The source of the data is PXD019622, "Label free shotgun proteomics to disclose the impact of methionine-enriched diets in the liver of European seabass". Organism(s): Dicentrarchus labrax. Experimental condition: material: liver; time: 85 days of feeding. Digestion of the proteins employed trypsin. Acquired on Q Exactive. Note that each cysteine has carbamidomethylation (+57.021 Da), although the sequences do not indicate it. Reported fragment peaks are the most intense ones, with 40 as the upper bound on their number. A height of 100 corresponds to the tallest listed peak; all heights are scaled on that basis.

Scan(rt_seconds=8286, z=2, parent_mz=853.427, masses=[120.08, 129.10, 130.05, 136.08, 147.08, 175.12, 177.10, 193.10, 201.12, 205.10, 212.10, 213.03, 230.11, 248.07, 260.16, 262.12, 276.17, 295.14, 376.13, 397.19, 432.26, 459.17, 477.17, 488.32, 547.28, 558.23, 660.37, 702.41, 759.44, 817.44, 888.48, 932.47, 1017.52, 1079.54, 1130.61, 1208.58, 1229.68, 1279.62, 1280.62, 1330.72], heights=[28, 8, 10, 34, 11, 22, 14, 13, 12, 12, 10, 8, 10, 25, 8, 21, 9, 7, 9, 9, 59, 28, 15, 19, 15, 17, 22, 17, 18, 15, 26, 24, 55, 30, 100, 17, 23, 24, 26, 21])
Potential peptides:
#1 SCQTVLEEVLDGVTR | 0.99
Molecular formula: C70H120N20O27S; Calculated mass: 1704.8352 Da; Cleavages seen: 12 of 14; Protein match: Isoleucine--tRNA ligase, mitochondrial (iars2, A0A8C4GS66); Measured neutral mass: 1704.839 Da
Ions assigned: 175.12 [y1] | 276.17 [y2] | 432.26 [y4] | 547.28 [y5] | 660.37 [y6] | 759.44 [y7] | 888.48 [y8] | 1017.52 [y9] | 1130.61 [y10] | 1229.68 [y11] | 1330.72 [y12] | 248.07 [b2] | 376.13 [b3] | 477.17 [b4] | 459.17 [b4-H2O] | 558.23 [b5-H2O] | 201.12 [TV internal] | 212.10 [QT-H2O internal] | 230.11 [QT internal]
Probably co-isolated: GFGYAEFDDVDSLLR (2+), giving 205.10 [b2] | 262.12 [b3] | 488.32 [y4] | 702.41 [y6] | 817.44 [y7] | 932.47 [y8] | 1079.54 [y9] | 1208.58 [y10] | 1279.62 [y11]